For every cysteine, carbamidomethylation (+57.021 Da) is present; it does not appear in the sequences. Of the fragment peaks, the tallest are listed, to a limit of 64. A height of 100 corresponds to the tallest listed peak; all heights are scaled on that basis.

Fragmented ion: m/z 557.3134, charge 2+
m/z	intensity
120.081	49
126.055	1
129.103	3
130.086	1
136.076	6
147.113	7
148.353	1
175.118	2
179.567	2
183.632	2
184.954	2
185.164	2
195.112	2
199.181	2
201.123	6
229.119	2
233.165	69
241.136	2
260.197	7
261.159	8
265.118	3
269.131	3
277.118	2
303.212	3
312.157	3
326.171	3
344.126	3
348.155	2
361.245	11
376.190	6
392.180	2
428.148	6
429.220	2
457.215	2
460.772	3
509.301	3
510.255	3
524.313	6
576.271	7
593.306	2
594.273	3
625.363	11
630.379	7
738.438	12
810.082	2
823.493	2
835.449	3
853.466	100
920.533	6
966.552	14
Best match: FIDITYTLK
Estimated confidence: confident
Other contenders: none found
Elemental formula: C54H84N10O15
Calculated mass: 1112.6118 Da
Error: +0.4 ppm
Explained intensity: 79%
From protein: Arrestin domain-containing protein 17-like isoform X1 (LOC113503511, A0A7E5WKM4)
Protein positions: 276-284
Protein's organism: Trichoplusia ni
Precursor neutral mass: 1112.612 Da
Order not shown by the fragments: none
Explained peaks:
120.081	49	imm. F
126.055	1	?
129.103	3	y_1-H2O
130.086	1	y_1-NH3
136.076	6	imm. Y
147.113	7	y_1
148.353	1	?
175.118	2	?
179.567	2	?
183.632	2	?
184.954	2	?
185.164	2	?
195.112	2	?
199.181	2	?
201.123	6	internal ID-CO
229.119	2	internal ID
233.165	69	a_2
241.136	2	?
260.197	7	y_2
261.159	8	b_2
265.118	3	internal TY
269.131	3	?
277.118	2	?
303.212	3	?
312.157	3	?
326.171	3	?
344.126	3	?
348.155	2	?
361.245	11	y_3
376.190	6	b_3
392.180	2	?
428.148	6	?
429.220	2	?
457.215	2	?
460.772	3	?
509.301	3	?
510.255	3	?
524.313	6	y_4
576.271	7	?
593.306	2	?
594.273	3	?
625.363	11	y_5
630.379	7	?
738.438	12	y_6
810.082	2	?
823.493	2	?
835.449	3	y_7-H2O
853.466	100	y_7
920.533	6	?
966.552	14	y_8

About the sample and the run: The study covers Spodoptera frugiperda and Trichoplusia ni. For digestion, trypsin was used. Note that fragments of known charge are reported as if singly charged.